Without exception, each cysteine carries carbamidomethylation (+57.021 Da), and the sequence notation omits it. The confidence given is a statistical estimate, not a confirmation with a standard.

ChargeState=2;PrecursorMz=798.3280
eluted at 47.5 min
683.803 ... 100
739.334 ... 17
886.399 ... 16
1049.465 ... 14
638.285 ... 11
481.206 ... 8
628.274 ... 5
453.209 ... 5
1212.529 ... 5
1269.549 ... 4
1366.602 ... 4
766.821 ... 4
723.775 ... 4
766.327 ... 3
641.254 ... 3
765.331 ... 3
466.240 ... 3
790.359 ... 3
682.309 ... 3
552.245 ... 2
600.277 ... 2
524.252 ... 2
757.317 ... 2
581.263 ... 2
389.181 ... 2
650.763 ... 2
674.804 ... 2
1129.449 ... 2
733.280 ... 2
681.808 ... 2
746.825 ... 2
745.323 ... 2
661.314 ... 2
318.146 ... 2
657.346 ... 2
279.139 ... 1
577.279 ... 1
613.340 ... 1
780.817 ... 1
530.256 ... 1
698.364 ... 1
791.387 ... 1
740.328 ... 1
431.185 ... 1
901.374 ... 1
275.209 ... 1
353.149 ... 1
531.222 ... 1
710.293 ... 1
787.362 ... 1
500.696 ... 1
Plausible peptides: {"DHFGLEGDEESTM[+15.9949]L": 0.55}
Ions assigned: 279.139 y2, 500.696 b9²⁺, 723.775 b13-H2O²⁺, 766.327 precursor-CH4SO²⁺, 1129.449 b10

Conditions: Source species: Homo sapiens. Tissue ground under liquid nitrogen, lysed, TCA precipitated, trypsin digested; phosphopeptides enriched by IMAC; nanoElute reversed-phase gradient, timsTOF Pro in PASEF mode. Conditions of this sample: material: esophagogastric junction tissue. Proteolytic enzyme: trypsin.